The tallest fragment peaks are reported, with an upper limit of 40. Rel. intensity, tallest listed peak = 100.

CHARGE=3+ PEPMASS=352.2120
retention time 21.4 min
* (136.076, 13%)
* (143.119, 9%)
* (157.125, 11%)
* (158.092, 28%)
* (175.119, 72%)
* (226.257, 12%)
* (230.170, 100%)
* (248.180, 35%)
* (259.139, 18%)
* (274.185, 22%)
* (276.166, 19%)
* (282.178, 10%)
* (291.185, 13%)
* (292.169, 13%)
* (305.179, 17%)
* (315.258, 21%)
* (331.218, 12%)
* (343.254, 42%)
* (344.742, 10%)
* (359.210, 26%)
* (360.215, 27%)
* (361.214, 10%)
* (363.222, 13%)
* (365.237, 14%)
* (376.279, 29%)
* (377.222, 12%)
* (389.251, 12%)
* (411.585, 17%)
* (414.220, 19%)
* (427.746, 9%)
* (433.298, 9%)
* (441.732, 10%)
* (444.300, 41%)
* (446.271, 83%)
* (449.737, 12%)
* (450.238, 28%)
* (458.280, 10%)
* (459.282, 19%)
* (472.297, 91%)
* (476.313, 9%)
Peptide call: [+229.1629]-LEHGLTR, 0.99
Chemical formula: C43[13C]4H80N13[15N]O13 | Share of listed intensity explained: 57% | Bonds covered: 6 of 6
Identified fragments:
y1-NH3: 158.09
y1: 175.12
intact tag: 230.17
y2-NH3: 259.14
y2: 276.17
y5++: 292.17
b3++: 305.18
a1: 315.26
b1: 343.25
y3: 389.25
a2: 444.30
y4: 446.27
b2: 472.30

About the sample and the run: Sample from Homo sapiens. Proteolysis was carried out with trypsin. The measurements used Orbitrap Fusion as the mass spectrometer and HCD for fragmentation.